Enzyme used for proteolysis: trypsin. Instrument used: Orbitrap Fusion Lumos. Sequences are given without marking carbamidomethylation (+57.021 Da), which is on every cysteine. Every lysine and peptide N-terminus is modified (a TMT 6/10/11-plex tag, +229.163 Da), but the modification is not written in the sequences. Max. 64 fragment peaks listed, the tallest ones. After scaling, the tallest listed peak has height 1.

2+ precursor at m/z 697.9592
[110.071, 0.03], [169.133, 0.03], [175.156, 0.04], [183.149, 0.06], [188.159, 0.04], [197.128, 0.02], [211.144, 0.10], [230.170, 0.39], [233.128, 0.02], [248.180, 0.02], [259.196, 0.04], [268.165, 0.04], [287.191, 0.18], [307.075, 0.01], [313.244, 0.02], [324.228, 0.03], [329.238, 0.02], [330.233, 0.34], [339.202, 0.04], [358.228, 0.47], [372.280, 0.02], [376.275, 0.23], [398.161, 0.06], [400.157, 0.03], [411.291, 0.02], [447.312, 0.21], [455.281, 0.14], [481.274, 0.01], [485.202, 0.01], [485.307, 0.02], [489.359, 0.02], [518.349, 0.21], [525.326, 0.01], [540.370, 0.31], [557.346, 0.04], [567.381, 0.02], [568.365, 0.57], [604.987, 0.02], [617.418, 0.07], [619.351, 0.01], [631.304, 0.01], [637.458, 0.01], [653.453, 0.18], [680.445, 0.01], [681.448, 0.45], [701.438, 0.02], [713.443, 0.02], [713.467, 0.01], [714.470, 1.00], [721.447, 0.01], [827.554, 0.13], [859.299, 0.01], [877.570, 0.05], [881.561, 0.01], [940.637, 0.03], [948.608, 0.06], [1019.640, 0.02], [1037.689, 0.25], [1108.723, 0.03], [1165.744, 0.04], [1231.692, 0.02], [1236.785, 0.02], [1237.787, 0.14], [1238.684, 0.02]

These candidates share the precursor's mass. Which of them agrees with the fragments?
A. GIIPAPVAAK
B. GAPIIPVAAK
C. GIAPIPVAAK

GAPIIPVAAK, labeled B.

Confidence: high, 99%
Assignments: y1 at 376.28, y2 at 447.31, y3 at 518.35, y4 at 617.42, y5 at 714.47, y6 at 827.55, y7 at 940.64, y8 at 1037.69, y9 at 1108.72, b1 at 287.19, b2 at 358.23, b3 at 455.28, b4 at 568.37, b5 at 681.45, b7 at 877.57, b8 at 948.61, b9 at 1019.64, a1 at 259.20, a2 at 330.23, a4 at 540.37, a5 at 653.45, internal PV-CO at 169.13, internal PI-CO at 183.15, internal PV at 197.13, internal PI at 211.14, internal PVA at 268.17, internal PII at 324.23, internal PVAA at 339.20, whole tag at 230.17